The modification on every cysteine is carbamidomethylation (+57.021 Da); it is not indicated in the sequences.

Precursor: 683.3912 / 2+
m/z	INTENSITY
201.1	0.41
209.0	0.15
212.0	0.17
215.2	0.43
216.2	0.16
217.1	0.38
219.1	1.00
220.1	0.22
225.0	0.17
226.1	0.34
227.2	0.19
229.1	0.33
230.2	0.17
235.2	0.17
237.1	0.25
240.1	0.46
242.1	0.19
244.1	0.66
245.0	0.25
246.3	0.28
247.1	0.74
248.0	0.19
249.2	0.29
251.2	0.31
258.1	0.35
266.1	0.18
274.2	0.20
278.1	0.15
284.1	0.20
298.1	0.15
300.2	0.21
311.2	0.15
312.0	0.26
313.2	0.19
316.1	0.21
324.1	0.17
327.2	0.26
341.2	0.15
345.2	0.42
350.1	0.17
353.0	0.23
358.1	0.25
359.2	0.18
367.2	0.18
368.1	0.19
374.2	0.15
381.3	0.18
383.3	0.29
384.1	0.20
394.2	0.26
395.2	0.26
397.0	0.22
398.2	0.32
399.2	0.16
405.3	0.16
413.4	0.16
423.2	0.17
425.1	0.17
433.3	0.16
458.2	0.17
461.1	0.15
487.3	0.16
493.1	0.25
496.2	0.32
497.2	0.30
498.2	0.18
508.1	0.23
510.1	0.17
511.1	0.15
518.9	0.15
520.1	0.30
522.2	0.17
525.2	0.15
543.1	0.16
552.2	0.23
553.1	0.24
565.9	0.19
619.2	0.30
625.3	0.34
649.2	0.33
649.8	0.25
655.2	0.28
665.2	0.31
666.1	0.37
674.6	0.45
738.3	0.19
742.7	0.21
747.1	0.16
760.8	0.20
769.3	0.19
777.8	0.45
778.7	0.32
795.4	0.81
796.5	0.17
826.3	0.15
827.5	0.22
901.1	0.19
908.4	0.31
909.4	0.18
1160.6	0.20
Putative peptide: LSEQLGIELHVK
How sure: 0.99
Other contenders: none
Modifications: none; Monoisotopic mass: 1364.7664 Da; Error: +1.1 ppm; Intensity explained: 18%; Cleavages seen: 8 of 11; Taxon: Bacillus subtilis; Precursor neutral mass: 1364.768 Da; Stretches of unproven order: L1-S2, H10-K12
Fragment ions: 201.1 = b2, 312.0 = b3-H2O, 383.3 = y3, 398.2 = y7(2+), 458.2 = b4, 496.2 = y4, 518.9 = y9(2+), 553.1 = b5-H2O, 625.3 = y5, 674.6 = precursor-H2O(2+), 738.3 = y6, 795.4 = y7, 796.5 = y7+i, 908.4 = y8, 909.4 = y8+i

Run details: The sample derives from Bacillus subtilis subsp. subtilis NCIB 3610 = ATCC 6051 = DSM 10. Conditions of this sample: strain: NCIB 3610; material: pellicle biofilm cells; time: 28 h. The digest was prepared with trypsin. These are HCD spectra. Fragment m/z values are accurate only to about 0.5.